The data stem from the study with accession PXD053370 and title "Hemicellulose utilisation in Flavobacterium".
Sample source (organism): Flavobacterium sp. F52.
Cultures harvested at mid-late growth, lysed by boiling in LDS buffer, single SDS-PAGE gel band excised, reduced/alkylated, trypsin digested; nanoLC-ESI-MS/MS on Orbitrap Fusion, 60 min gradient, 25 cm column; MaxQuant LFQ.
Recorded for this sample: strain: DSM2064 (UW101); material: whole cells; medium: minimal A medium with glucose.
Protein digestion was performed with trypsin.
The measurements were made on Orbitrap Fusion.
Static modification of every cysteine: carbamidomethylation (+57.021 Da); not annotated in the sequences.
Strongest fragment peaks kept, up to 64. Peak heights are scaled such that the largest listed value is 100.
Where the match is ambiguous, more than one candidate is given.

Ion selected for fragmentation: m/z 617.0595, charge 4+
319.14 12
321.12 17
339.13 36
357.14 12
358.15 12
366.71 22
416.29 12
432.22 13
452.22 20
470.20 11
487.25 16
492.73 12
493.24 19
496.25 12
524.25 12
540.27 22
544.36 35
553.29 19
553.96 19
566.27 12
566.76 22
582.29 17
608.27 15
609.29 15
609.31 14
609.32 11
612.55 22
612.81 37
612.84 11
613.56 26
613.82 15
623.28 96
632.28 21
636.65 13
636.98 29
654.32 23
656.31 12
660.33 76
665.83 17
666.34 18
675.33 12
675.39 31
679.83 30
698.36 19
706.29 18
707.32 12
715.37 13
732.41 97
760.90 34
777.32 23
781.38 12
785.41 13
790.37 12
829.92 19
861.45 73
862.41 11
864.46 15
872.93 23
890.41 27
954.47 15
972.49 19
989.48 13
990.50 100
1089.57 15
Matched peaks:
319.14 → GFN internal
357.14 → b4-NH3
366.71 → y6++
416.29 → y3
432.22 → GFNI internal
487.25 → b5
492.73 → b10-H2O++
540.27 → b6-H2O
544.36 → y4
553.29 → y14+++
566.27 → b11-H2O++
582.29 → y15+++
612.55 → p-H2O++++
612.81 → p-NH3++++
623.28 → b12-H2O++
632.28 → b12++
636.65 → y16+++
636.98 → y16+++ M+1
660.33 → y17+++
675.39 → y5
679.83 → b13-H2O++
732.41 → y6
760.90 → y13++
790.37 → b8-H2O
861.45 → y7
872.93 → y15++
954.47 → y16++
972.49 → y8-H2O
990.50 → y8
1089.57 → y9
Candidates:
  QGSTLAYSHGFNIVEEGMQIRK | 99%
Elemental formula: C107H169N31O34S | Theoretical neutral mass: 2464.2169 Da | Backbone bonds with an ion: 13 of 21 | Protein: Ketol-acid reductoisomerase (NADP(+)) (ilvC, A0AAC9D509) | Order not fixed by the main ion series: Q1-L5, G10-N12, I20-K22